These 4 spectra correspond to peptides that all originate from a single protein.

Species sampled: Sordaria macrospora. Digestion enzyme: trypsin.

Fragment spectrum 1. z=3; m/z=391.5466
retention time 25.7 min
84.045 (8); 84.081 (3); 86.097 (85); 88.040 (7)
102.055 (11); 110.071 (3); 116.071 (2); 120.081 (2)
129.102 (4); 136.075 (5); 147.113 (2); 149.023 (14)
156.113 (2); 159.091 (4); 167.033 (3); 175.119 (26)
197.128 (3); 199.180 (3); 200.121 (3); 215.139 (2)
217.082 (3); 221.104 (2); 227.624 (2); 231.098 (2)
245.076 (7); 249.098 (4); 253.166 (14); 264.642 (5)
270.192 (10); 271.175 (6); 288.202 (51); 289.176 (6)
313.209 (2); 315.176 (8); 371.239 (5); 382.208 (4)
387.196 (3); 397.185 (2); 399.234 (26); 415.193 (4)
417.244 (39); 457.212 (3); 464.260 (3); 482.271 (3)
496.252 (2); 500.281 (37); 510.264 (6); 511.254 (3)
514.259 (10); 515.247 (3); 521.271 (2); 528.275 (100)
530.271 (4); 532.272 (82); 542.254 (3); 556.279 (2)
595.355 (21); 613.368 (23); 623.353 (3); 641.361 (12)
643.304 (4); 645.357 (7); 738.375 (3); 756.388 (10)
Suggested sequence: LREELDELR
Probability correct: 99%
Could also be: none found
Labelled peaks:
84.045 (8) immonium E-H2O; 84.081 (3) none; 86.097 (85) immonium L/I; 88.040 (7) immonium D
102.055 (11) immonium E; 110.071 (3) none; 116.071 (2) none; 120.081 (2) none
129.102 (4) none; 136.075 (5) none; 147.113 (2) none; 149.023 (14) none
156.113 (2) none; 159.091 (4) none; 167.033 (3) none; 175.119 (26) y1
197.128 (3) none; 199.180 (3) none; 200.121 (3) b3(2+); 215.139 (2) none
217.082 (3) internal-DE-CO; 221.104 (2) none; 227.624 (2) none; 231.098 (2) none
245.076 (7) internal-DE; 249.098 (4) none; 253.166 (14) b2-NH3; 264.642 (5) b4(2+)
270.192 (10) b2; 271.175 (6) y2-NH3; 288.202 (51) y2; 289.176 (6) none
313.209 (2) none; 315.176 (8) none; 371.239 (5) a3; 382.208 (4) b3-NH3
387.196 (3) none; 397.185 (2) internal-REE-H2O; 399.234 (26) b3; 415.193 (4) internal-REE
417.244 (39) y3; 457.212 (3) none; 464.260 (3) none; 482.271 (3) none
496.252 (2) none; 500.281 (37) a4; 510.264 (6) b4-H2O; 511.254 (3) b4-NH3
514.259 (10) y4-H2O; 515.247 (3) y4-NH3; 521.271 (2) y8-H2O(2+); 528.275 (100) b4
530.271 (4) y8(2+); 532.272 (82) y4; 542.254 (3) none; 556.279 (2) none
595.355 (21) none; 613.368 (23) a5; 623.353 (3) b5-H2O; 641.361 (12) b5
643.304 (4) none; 645.357 (7) y5; 738.375 (3) b6-H2O; 756.388 (10) b6

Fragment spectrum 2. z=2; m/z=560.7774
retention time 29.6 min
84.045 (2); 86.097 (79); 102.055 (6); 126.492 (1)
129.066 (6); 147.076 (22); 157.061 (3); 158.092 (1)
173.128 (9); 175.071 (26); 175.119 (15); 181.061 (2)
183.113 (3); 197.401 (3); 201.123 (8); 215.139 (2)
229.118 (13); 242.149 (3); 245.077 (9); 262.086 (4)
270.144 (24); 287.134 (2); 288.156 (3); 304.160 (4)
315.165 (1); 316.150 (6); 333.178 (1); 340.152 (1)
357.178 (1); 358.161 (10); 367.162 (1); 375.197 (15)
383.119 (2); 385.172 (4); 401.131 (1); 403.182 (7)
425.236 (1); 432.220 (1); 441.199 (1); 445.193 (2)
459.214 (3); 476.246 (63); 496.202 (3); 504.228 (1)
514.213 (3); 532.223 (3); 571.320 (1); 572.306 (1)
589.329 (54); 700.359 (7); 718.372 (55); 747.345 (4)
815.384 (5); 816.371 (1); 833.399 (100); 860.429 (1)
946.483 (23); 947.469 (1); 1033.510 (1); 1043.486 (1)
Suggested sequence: SSLDEITAER
Probability correct: 99%
Could also be: none found
Labelled peaks:
84.045 (2) immonium E-H2O; 86.097 (79) immonium L/I; 102.055 (6) immonium E; 126.492 (1) none
129.066 (6) none; 147.076 (22) a2; 157.061 (3) b2-H2O; 158.092 (1) y1-NH3
173.128 (9) internal-SL-CO; 175.071 (26) b2; 175.119 (15) y1; 181.061 (2) none
183.113 (3) internal-SL-H2O; 197.401 (3) none; 201.123 (8) internal-SL; 215.139 (2) internal-IT
229.118 (13) internal-LD; 242.149 (3) none; 245.077 (9) internal-DE; 262.086 (4) none
270.144 (24) b3-H2O; 287.134 (2) y2-NH3; 288.156 (3) b3; 304.160 (4) y2
315.165 (1) none; 316.150 (6) internal-SLD; 333.178 (1) none; 340.152 (1) internal-LDE-H2O
357.178 (1) none; 358.161 (10) internal-LDE; 367.162 (1) none; 375.197 (15) y3
383.119 (2) none; 385.172 (4) b4-H2O; 401.131 (1) none; 403.182 (7) b4
425.236 (1) none; 432.220 (1) none; 441.199 (1) none; 445.193 (2) internal-SLDE
459.214 (3) y4-NH3; 476.246 (63) y4; 496.202 (3) none; 504.228 (1) a5
514.213 (3) b5-H2O; 532.223 (3) b5; 571.320 (1) y5-H2O; 572.306 (1) y5-NH3
589.329 (54) y5; 700.359 (7) y6-H2O; 718.372 (55) y6; 747.345 (4) none
815.384 (5) y7-H2O; 816.371 (1) y7-NH3; 833.399 (100) y7; 860.429 (1) none
946.483 (23) y8; 947.469 (1) none; 1033.510 (1) y9; 1043.486 (1) none

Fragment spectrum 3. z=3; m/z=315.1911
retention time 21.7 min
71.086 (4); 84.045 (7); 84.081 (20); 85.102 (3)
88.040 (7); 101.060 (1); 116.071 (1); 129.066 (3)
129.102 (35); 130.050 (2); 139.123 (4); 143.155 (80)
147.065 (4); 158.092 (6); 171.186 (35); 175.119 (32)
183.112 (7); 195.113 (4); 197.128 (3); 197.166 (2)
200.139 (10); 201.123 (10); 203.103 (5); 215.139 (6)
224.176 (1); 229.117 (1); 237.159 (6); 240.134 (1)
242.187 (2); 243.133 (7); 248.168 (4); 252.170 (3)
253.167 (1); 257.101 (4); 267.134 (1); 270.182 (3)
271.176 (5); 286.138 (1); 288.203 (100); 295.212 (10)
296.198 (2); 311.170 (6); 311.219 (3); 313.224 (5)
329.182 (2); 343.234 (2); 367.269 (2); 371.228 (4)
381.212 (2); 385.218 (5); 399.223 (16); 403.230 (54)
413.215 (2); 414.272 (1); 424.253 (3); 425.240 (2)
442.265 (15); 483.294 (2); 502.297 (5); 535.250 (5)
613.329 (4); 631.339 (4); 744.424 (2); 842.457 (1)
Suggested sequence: AKLEVDLR
Probability correct: 99%
Could also be: none found
Labelled peaks:
71.086 (4) none; 84.045 (7) immonium E-H2O; 84.081 (20) immonium K-NH3; 85.102 (3) none
88.040 (7) immonium D; 101.060 (1) none; 116.071 (1) none; 129.066 (3) none
129.102 (35) none; 130.050 (2) none; 139.123 (4) none; 143.155 (80) none
147.065 (4) none; 158.092 (6) y1-NH3; 171.186 (35) none; 175.119 (32) y1
183.112 (7) b2-NH3; 195.113 (4) none; 197.128 (3) none; 197.166 (2) none
200.139 (10) b2; 201.123 (10) internal-EV-CO; 203.103 (5) none; 215.139 (6) internal-LE-CO
224.176 (1) none; 229.117 (1) internal-EV; 237.159 (6) none; 240.134 (1) none
242.187 (2) internal-KL; 243.133 (7) internal-LE; 248.168 (4) none; 252.170 (3) none
253.167 (1) none; 257.101 (4) none; 267.134 (1) none; 270.182 (3) none
271.176 (5) y2-NH3; 286.138 (1) none; 288.203 (100) y2; 295.212 (10) b3-H2O
296.198 (2) b3-NH3; 311.170 (6) none; 311.219 (3) none; 313.224 (5) b3
329.182 (2) none; 343.234 (2) none; 367.269 (2) none; 371.228 (4) internal-KLE
381.212 (2) none; 385.218 (5) y3-H2O; 399.223 (16) none; 403.230 (54) y3
413.215 (2) none; 414.272 (1) a4; 424.253 (3) b4-H2O; 425.240 (2) b4-NH3
442.265 (15) b4; 483.294 (2) none; 502.297 (5) y4; 535.250 (5) none
613.329 (4) y5-H2O; 631.339 (4) y5; 744.424 (2) y6; 842.457 (1) none

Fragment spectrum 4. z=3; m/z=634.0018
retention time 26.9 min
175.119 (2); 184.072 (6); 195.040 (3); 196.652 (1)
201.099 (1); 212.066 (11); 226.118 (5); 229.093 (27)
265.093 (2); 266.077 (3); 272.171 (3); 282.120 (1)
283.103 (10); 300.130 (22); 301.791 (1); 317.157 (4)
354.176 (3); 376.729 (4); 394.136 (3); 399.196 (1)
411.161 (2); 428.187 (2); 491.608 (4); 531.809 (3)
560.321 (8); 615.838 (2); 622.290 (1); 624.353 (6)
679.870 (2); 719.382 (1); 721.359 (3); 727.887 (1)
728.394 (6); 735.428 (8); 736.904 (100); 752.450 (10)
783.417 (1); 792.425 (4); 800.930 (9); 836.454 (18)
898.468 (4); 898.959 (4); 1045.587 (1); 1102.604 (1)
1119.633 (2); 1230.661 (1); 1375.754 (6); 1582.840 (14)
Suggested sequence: NNAQPQQGPNVPGLGRPR
Probability correct: 99%
Could also be: none found
Labelled peaks:
175.119 (2) y1; 184.072 (6) none; 195.040 (3) none; 196.652 (1) none
201.099 (1) a2; 212.066 (11) b2-NH3; 226.118 (5) internal-QP; 229.093 (27) b2
265.093 (2) none; 266.077 (3) none; 272.171 (3) y2; 282.120 (1) b3-H2O
283.103 (10) b3-NH3; 300.130 (22) b3; 301.791 (1) none; 317.157 (4) none
354.176 (3) internal-QPQ; 376.729 (4) y7(2+); 394.136 (3) none; 399.196 (1) none
411.161 (2) b4-NH3; 428.187 (2) b4; 491.608 (4) none; 531.809 (3) y10(2+)
560.321 (8) y11(2+); 615.838 (2) y12-NH3(2+); 622.290 (1) internal-PQQGPN; 624.353 (6) y12(2+)
679.870 (2) y13-NH3(2+); 719.382 (1) none; 721.359 (3) none; 727.887 (1) none
728.394 (6) y14-NH3(2+); 735.428 (8) y7-NH3; 736.904 (100) y14(2+); 752.450 (10) y7
783.417 (1) none; 792.425 (4) y15-NH3(2+); 800.930 (9) y15(2+); 836.454 (18) y16(2+)
898.468 (4) none; 898.959 (4) none; 1045.587 (1) y10-NH3; 1102.604 (1) y11-NH3
1119.633 (2) y11; 1230.661 (1) y12-NH3; 1375.754 (6) y13; 1582.840 (14) none

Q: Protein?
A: Myosin type II heavy chain (SMACR_01243, A0A8S8ZIF4).